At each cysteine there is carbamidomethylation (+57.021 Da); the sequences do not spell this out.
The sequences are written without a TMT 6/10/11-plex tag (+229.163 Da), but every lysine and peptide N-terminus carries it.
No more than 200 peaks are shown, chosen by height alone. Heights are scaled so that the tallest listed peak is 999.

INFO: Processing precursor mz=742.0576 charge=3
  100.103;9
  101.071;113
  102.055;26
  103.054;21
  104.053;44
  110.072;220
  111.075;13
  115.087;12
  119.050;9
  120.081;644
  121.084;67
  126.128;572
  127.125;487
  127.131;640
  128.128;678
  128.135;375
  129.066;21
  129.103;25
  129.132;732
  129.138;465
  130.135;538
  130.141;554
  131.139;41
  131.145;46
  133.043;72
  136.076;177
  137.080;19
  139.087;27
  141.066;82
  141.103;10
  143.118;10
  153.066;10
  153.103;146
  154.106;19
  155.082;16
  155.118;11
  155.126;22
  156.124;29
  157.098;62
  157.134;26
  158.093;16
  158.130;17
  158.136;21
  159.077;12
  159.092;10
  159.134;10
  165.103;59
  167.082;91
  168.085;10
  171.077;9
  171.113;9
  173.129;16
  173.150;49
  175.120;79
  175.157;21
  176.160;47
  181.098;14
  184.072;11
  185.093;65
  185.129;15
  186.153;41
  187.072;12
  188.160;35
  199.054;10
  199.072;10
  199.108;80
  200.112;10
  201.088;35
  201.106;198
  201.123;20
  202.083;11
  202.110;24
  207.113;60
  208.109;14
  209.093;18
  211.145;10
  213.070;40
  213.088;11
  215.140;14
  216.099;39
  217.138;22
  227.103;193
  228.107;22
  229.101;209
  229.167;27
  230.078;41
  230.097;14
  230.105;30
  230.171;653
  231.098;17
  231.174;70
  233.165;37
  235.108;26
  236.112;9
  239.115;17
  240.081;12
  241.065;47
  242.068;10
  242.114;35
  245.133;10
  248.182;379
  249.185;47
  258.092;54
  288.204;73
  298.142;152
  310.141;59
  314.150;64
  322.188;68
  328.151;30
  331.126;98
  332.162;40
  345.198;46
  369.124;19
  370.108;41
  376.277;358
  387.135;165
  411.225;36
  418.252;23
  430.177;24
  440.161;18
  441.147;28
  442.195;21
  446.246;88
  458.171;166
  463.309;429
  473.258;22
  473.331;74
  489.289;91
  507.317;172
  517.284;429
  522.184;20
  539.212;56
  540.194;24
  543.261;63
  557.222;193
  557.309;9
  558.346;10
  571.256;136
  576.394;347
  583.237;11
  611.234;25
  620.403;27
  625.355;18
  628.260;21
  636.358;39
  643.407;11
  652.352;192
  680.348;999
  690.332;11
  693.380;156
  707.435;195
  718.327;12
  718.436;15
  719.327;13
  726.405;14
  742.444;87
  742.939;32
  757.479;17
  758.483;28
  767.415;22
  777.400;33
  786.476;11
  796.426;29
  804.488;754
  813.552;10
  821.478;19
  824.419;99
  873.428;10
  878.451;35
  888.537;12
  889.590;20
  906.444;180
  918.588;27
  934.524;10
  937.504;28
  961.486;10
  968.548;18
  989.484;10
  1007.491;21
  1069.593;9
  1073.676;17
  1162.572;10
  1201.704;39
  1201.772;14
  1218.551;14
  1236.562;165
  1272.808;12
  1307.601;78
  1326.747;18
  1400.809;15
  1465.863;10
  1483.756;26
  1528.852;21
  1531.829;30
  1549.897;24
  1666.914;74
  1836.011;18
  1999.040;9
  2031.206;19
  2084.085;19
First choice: DTAYPETNDAIPMISK, 99%
PTMs: only the fixed ones | Molecular formula: C92[13C]8H160N20[15N]2O32S | Calculated monoisotopic mass: 2223.1499 Da | Error: +0.5 ppm | Intensity explained: 62% | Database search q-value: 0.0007 | Taxon: Homo sapiens | Observed mass: 2223.151 Da
Labelled peaks:
376.277,y1
463.309,y2
576.394,y3
707.435,y4
804.488,y5
345.198,b1
446.246,b2
517.284,b3
680.348,b4
777.400,b5
906.444,b6
1007.491,b7
1236.562,b9
1307.601,b10
786.476,y5-H2O
989.484,b7-H2O
1218.551,b9-H2O
418.252,a2
489.289,a3
652.352,a4
878.451,a6
310.141,internal-PET-H2O
328.151,internal-PET
331.126,internal-TND
332.162,internal-AYP
442.195,internal-PETN
557.222,internal-PETND
628.260,internal-PETNDA
102.055,imm(E)
104.053,imm(M)
136.076,imm(Y)
230.171,intact tag
126.128,reporter ion
127.125,reporter ion
127.131,reporter ion
128.128,reporter ion
128.135,reporter ion
129.132,reporter ion
129.138,reporter ion
130.135,reporter ion
130.141,reporter ion
131.139,reporter ion
131.145,reporter ion
137.080,imm(Y) iso1
231.174,intact tag iso1

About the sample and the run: Organism: Homo sapiens. Recorded for this sample: strain: iPSC line with NKX2-1 GFP and SFTPC tdTomato reporters; material: iPSC-derived alveolar epithelial type 2 cells; genotype: doxycycline-inducible KRAS G12D in AAVS1; extract: whole proteome; tmt mix: doxycycline vs vehicle. The proteins had been digested by trypsin. Source instrument: Q Exactive HF-X. Processing: isotope clusters collapsed and converted to charge 1; other peaks left as measured.